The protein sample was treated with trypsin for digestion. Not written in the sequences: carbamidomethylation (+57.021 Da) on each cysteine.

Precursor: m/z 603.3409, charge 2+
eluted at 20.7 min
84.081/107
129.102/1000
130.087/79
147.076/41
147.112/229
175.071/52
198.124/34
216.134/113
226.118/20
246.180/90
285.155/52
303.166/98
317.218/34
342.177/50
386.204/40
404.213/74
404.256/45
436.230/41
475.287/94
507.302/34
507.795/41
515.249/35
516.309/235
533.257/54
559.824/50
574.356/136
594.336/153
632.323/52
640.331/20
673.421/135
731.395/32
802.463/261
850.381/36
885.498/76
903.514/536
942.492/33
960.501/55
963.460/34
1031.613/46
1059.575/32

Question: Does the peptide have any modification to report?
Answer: Nope.

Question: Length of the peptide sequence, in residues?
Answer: 12 residues long.

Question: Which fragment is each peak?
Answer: y1+ (147.11) | y2+ (246.18) | y3+ (317.22) | y4+ (404.26) | y5+ (475.29) | y6+ (574.36) | y7+ (673.42) | y8+ (802.46) | y9+ (903.51) | y10+ (1031.61) | y10++ (516.31) | y11++ (559.82) | b2+ (175.07) | b3+ (303.17) | b4+ (404.21) | b5+ (533.26) | b6+ (632.32) | b7+ (731.40) | b10+ (960.50) | b11+ (1059.58) | y1-H2O+ (129.10) | y1-NH3+ (130.09) | y9-H2O+ (885.50) | y10-H2O++ (507.30) | y10-NH3++ (507.80) | b3-H2O+ (285.16) | b4-H2O+ (386.20) | b5-H2O+ (515.25) | b9-H2O++ (436.23) | b10-H2O+ (942.49) | a2+ (147.08) | precursor-H2O++ (594.34) | int SK-H2O (198.12) | int SK (216.13) | imm K-NH3 (84.08)

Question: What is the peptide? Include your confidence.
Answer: SSKTEVVASAVK [0.99]

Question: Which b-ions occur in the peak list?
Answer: b2, b3, b4, b5, b6, b7, b10 and b11.

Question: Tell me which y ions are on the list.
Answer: y1, y2, y3, y4, y5, y6, y7, y8, y9, y10 and y11.

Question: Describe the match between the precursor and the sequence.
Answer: By calculation the m/z is 603.3404, which means an error of +0.8 ppm.